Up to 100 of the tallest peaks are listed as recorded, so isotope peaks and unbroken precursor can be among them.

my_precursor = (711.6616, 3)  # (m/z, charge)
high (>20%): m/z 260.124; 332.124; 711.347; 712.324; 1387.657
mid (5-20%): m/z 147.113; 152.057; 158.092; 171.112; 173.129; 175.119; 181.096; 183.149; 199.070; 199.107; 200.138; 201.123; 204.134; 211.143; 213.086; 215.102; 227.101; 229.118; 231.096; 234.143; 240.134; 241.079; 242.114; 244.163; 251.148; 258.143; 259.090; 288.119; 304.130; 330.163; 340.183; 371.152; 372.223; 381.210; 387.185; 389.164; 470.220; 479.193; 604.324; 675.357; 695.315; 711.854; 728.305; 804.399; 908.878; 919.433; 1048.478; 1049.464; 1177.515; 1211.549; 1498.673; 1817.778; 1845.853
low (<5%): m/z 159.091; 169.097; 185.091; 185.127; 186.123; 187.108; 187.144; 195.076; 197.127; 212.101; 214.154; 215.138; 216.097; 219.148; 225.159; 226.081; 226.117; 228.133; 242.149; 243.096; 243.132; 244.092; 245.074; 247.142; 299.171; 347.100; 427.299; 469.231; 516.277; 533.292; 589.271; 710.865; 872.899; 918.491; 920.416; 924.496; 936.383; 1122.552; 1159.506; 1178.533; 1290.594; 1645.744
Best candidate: (cam)-TETVEEPLEEDEAAKEEK
Match confidence: 0.80
Other candidates: anything else, 0.20
Matched peaks:
y1+: 147.113
y2-H2O+: 258.143
a2+: 260.124
b2+: 288.119
internal-ETV: 330.163
internal-EPL: 340.183
b3-H2O+: 371.152
y3-H2O+: 387.185
b3+: 389.164
b4-H2O+: 470.220
y4+: 533.292
y10++: 589.271
y5+: 604.324
y6+: 675.357
b6-H2O+: 728.305
y7+: 804.399
y15++: 872.899
y8+: 919.433
b16-H2O++: 920.416
y9+: 1048.478
y10-H2O+: 1159.506
y10+: 1177.515
y11+: 1290.594
y12+: 1387.657
y13-H2O+: 1498.673
y14+: 1645.744
y16+: 1845.853

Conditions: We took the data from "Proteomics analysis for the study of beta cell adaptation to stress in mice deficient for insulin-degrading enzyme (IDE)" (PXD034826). Origin (species): Mus musculus. Sample conditions: strain: NOD; material: pancreatic islets. The digesting enzyme was trypsin. Instrument used: timsTOF. Peaks come from MaxQuant's processed lists, in which most multiply charged fragments are given as 1+.